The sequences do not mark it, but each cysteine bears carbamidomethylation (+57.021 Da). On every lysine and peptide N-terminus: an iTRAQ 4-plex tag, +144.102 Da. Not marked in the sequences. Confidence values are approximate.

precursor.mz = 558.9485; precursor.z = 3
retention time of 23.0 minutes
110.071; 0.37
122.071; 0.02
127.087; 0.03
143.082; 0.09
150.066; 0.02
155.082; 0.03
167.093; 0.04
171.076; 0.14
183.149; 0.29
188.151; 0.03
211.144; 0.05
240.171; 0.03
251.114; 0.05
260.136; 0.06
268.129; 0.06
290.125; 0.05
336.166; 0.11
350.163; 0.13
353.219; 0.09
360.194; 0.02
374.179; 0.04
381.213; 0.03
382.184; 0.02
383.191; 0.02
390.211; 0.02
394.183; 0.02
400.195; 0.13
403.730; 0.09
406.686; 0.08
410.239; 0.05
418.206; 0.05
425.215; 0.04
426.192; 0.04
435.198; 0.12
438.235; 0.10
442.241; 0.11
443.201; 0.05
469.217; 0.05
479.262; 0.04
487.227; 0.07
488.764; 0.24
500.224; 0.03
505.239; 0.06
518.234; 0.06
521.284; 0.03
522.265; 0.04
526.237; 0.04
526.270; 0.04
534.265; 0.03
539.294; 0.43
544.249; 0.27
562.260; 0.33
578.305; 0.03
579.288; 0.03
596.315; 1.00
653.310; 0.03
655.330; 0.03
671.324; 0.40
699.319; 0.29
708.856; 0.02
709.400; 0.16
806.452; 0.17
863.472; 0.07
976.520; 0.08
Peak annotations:
y4+ 442.24
y5+ 539.29
y6+ 596.32
y7+ 709.40
y8+ 806.45
y8++ 403.73
y9+ 863.47
y10+ 976.52
y10++ 488.76
b1+ 260.14
b3+ 418.21
b4+ 505.24
b5+ 562.26
b6+ 699.32
b6++ 350.16
b7++ 406.69
b8++ 435.20
y4-NH3+ 425.22
y5-NH3+ 522.27
y6-NH3+ 579.29
b3-H2O+ 400.20
b4-H2O+ 487.23
b5-H2O+ 544.25
b8-H2O++ 426.19
a3+ 390.21
a5+ 534.27
a6+ 671.32
int. GP-CO 127.09
int. P[+15.9949]G-CO 143.08
int. GP 155.08
int. P[+15.9949]G 171.08
int. PI-CO 183.15
int. PI 211.14
int. HP[+15.9949] 251.11
int. P[+15.9949]GP 268.13
int. P[+15.9949]GPI 381.21
int. P[+15.9949]GPIG 438.24
immonium H 110.07
Rank 1: DGTSGHP[+15.9949]GPIGPP[+15.9949]GPR
Match probability: 0.70
Alternative assignments: anything else - 0.30
Measured neutral mass: 1673.824 Da

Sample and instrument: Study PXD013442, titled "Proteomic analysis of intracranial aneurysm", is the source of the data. The sample comes from Homo sapiens. Experimental condition: material: brain vessel tissue; groups in itraq mix: control and three intracranial aneurysm subgroups (pooled). The digest was prepared with trypsin. Spectra were recorded on LTQ Orbitrap using HCD fragmentation.